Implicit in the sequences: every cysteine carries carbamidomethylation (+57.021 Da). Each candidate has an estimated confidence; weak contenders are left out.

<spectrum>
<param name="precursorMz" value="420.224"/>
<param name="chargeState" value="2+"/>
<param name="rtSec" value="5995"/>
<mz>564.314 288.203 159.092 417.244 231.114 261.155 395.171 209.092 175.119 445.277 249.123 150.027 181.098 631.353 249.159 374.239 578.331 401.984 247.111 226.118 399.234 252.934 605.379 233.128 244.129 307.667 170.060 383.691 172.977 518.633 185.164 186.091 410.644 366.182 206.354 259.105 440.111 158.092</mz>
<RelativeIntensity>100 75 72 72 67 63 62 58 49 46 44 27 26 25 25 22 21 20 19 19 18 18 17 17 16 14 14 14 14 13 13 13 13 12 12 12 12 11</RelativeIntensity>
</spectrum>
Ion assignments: 159.092 imm W, 181.098 a2, 209.092 b2, 244.129 y2-NH3, 261.155 y2, 307.667 y5-NH3^2+, 374.239 y3, 395.171 b3, 445.277 y4, 631.353 y5
Ranking: {"[Gln->pyro-Glu]-QPWALNK": "secure, 99%"}
Molecular formula: C40H58N10O10 | Intensity explained: 35% | Bond coverage: 4 of 6 | Taxon: Aquifex aeolicus

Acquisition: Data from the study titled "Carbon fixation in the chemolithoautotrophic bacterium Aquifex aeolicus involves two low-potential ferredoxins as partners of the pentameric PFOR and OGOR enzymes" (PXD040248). Species of origin: Aquifex aeolicus. The sample: strain: VF5; material: cells; medium: SME mineral medium with thiosulfate under H2/CO2; time: late exponential phase; extract: total protein extract (5% SDS), S-Trap digestion. The protease used was trypsin. These are HCD spectra acquired on Q Exactive.